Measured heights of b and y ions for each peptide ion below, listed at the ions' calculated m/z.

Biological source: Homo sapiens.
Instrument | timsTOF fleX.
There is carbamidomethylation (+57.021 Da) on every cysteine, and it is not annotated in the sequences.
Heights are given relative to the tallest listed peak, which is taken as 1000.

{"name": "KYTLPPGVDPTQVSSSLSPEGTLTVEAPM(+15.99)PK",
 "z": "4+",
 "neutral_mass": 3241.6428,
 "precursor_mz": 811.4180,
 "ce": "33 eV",
 "mz": [428.750, 486.263, 488.254, 501.270, 506.297, 534.790, 559.291, 580.305, 585.314, 603.350, 649.343, 688.333, 693.353, 698.877, 736.869, 742.393, 757.424, 785.909, 787.402, 856.493, 885.967, 888.450, 923.959, 929.483, 971.520, 973.493, 1001.534, 1037.522, 1071.042, 1121.566, 1136.573, 1169.620, 1178.108, 1228.631, 1278.166, 1297.679, 1385.698, 1396.747, 1472.730],
 "relInt": [418, 680, 164, 713, 762, 688, 377, 549, 672, 221, 590, 869, 1000, 590, 598, 492, 295, 639, 574, 279, 574, 894, 418, 394, 353, 647, 426, 517, 402, 385, 418, 484, 606, 500, 410, 295, 156, 336, 107],
 "annotation": ["b8++", "b9++", "y4", "y9++", "b4", "b10++", "y5", "y11++", "b11++", "b5", "b12++", "y6", "y13++", "b13++", "y14++", "b14++", "b7", "b15++", "y7", "b8", "b17++", "y8", "y18++", "b18++", "b9", "y19++", "y9", "y20++", "b21++", "b22++", "y22++", "b11", "b23++", "b24++", "b25++", "b12", "y13", "b13", "y14"]}

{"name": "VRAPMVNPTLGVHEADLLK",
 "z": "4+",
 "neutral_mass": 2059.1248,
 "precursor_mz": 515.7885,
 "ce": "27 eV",
 "mz": [327.214, 373.281, 491.272, 547.814, 555.307, 559.345, 598.338, 646.864, 654.376, 688.388, 703.886, 768.419, 825.446, 924.515, 981.536, 1094.620, 1195.668],
 "relInt": [491, 411, 616, 759, 393, 554, 1000, 679, 473, 366, 696, 80, 447, 447, 196, 455, 80],
 "annotation": ["b3", "y3", "y9++", "y10++", "b5", "y5", "y11++", "y12++", "b6", "y6", "y13++", "b7", "y7", "y8", "y9", "y10", "y11"]}

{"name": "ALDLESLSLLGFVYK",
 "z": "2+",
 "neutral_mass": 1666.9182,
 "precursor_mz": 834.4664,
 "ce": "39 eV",
 "mz": [300.155, 542.282, 613.334, 829.430, 926.535, 1255.693],
 "relInt": [448, 1000, 821, 582, 313, 149],
 "annotation": ["b3", "b5", "y5", "b8", "y8", "y11"]}

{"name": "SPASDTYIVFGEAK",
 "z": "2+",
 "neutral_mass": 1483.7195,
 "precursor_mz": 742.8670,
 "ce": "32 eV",
 "mz": [218.150, 256.129, 343.161, 404.214, 458.188, 551.282, 559.236, 650.351, 722.299, 763.435, 835.383, 926.498, 934.452, 1027.546, 1081.520, 1138.542, 1142.573, 1229.605, 1267.584, 1300.642],
 "relInt": [540, 259, 371, 506, 1000, 629, 371, 461, 461, 674, 641, 584, 584, 405, 214, 124, 674, 214, 405, 483],
 "annotation": ["y2", "b3", "b4", "y4", "b5", "y5", "b6", "y6", "b7", "y7", "b8", "y8", "b9", "y9", "b10", "b11", "y10", "y11", "b12", "y12"]}

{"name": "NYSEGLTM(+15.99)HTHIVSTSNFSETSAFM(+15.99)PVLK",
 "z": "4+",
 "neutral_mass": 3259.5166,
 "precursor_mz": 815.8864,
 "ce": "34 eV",
 "mz": [454.749, 456.318, 494.188, 505.273, 569.794, 575.745, 603.353, 686.844, 700.817, 750.351, 750.422, 821.459, 887.907, 908.491, 930.956, 944.928, 1009.539, 1018.463, 1061.979, 1126.500, 1225.613],
 "relInt": [362, 105, 319, 457, 409, 229, 43, 319, 271, 200, 1000, 43, 314, 324, 348, 238, 52, 43, 286, 381, 143],
 "annotation": ["y8++", "y4", "b4", "y9++", "y10++", "b10++", "y5", "y12++", "b12++", "b13++", "y6", "y7", "b16++", "y8", "y17++", "b17++", "y9", "b18++", "b19++", "b20++", "y11"]}

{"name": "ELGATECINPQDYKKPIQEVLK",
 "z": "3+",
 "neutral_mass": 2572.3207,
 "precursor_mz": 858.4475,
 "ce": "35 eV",
 "mz": [371.193, 472.240, 601.283, 793.451, 826.503, 850.473, 874.420, 907.015, 987.030, 988.440, 1051.551, 1085.493, 1102.075, 1157.573, 1166.104, 1222.646],
 "relInt": [432, 448, 352, 1000, 352, 544, 520, 160, 720, 144, 504, 360, 408, 408, 680, 464],
 "annotation": ["b4", "b5", "b6", "y13++", "y7", "y14++", "b15++", "y15++", "y16++", "b9", "y17++", "b10", "y18++", "b20++", "y20++", "y21++"]}

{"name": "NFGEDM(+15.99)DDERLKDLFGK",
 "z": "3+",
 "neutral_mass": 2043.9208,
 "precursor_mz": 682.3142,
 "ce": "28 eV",
 "mz": [319.140, 448.183, 464.287, 707.409, 799.380, 863.901, 892.412, 940.299, 965.946, 1105.636],
 "relInt": [400, 224, 672, 408, 880, 560, 1000, 304, 536, 496],
 "annotation": ["b3", "b4", "y4", "y6", "y13++", "y14++", "y15++", "b8", "y16++", "y9"]}

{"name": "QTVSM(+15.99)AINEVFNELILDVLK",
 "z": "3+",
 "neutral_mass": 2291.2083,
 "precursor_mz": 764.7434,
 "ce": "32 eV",
 "mz": [329.182, 474.292, 587.376, 602.353, 634.286, 700.460, 747.371, 813.544, 861.413, 942.587, 990.456, 1056.630, 1089.525, 1203.698],
 "relInt": [443, 688, 472, 472, 85, 1000, 528, 509, 179, 368, 377, 953, 340, 340],
 "annotation": ["b3", "y4", "y5", "y10++", "b6", "y6", "b7", "y7", "b8", "y8", "b9", "y9", "b10", "y10"]}

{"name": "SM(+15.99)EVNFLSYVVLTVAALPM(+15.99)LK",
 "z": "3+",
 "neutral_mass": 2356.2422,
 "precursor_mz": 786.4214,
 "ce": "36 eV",
 "mz": [364.117, 463.186, 504.285, 577.229, 617.369, 688.406, 724.297, 759.443, 837.381, 858.512, 924.413, 959.559, 1072.643, 1087.476, 1171.712, 1186.545, 1285.613, 1398.697],
 "relInt": [165, 114, 313, 120, 231, 149, 279, 1000, 133, 244, 73, 203, 28, 237, 73, 237, 190, 44],
 "annotation": ["b3", "b4", "y4", "b5", "y5", "y6", "b6", "y7", "b7", "y8", "b8", "y9", "y10", "b9", "y11", "b10", "b11", "b12"]}

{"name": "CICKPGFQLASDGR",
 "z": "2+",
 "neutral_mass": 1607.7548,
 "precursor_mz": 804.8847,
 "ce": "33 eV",
 "mz": [434.153, 434.199, 505.237, 562.248, 746.379, 863.390, 950.469, 1047.522, 1175.570, 1262.602, 1335.647, 1377.629],
 "relInt": [244, 915, 561, 256, 585, 378, 683, 1000, 256, 512, 683, 500],
 "annotation": ["b3", "y4", "y5", "b4", "y7", "b7", "y9", "y10", "b10", "b11", "y12", "b12"]}

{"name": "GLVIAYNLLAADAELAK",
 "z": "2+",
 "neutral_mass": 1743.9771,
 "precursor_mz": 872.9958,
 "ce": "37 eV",
 "mz": [331.234, 383.265, 454.302, 460.277, 531.314, 617.366, 646.341, 717.378, 731.409, 788.415, 844.493, 901.499, 957.577, 1014.583, 1028.614, 1099.651, 1128.626, 1291.689, 1362.726, 1414.758, 1475.810],
 "relInt": [881, 525, 436, 248, 366, 584, 743, 267, 594, 911, 891, 1000, 564, 356, 535, 535, 644, 456, 624, 99, 416],
 "annotation": ["y3", "b4", "b5", "y4", "y5", "b6", "y6", "y7", "b7", "y8", "b8", "y9", "b9", "y10", "b10", "b11", "y11", "y12", "y13", "b14", "y14"]}

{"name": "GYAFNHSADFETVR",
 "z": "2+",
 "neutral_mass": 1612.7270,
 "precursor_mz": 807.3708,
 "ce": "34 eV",
 "mz": [375.235, 504.278, 651.346, 690.299, 766.373, 837.410, 924.442, 963.396, 1061.501, 1110.464, 1175.544, 1322.612],
 "relInt": [1000, 481, 557, 114, 266, 595, 684, 684, 430, 456, 607, 316],
 "annotation": ["y3", "y4", "y5", "b6", "y6", "y7", "y8", "b9", "y9", "b10", "y10", "y11"]}

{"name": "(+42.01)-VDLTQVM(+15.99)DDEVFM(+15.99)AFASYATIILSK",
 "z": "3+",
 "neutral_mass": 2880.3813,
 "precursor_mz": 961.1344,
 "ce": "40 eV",
 "mz": [257.113, 347.229, 370.197, 460.313, 471.245, 498.292, 533.811, 573.397, 599.304, 674.445, 698.372, 745.482, 839.450, 908.545, 960.434, 995.577, 1066.614, 1075.461, 1092.516, 1142.050, 1206.079, 1213.683, 1256.603, 1284.720, 1303.572],
 "relInt": [748, 467, 570, 617, 925, 93, 626, 215, 505, 486, 841, 580, 598, 374, 243, 766, 720, 804, 1000, 645, 617, 308, 439, 122, 691],
 "annotation": ["b2", "y3", "b3", "y4", "b4", "y9++", "y10++", "y5", "b5", "y6", "b6", "y7", "y15++", "y8", "b8", "y9", "y10", "b9", "y19++", "y20++", "y21++", "y11", "y22++", "y12", "b11"]}

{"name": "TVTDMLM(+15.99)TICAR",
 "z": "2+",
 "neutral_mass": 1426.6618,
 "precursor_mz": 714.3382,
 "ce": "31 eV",
 "mz": [406.187, 417.198, 519.271, 548.238, 620.318, 661.323, 767.354, 880.438, 1011.478, 1126.505, 1227.553],
 "relInt": [455, 579, 179, 538, 545, 441, 469, 1000, 172, 69, 166],
 "annotation": ["y3", "b4", "y4", "b5", "y5", "b6", "y6", "y7", "y8", "y9", "y10"]}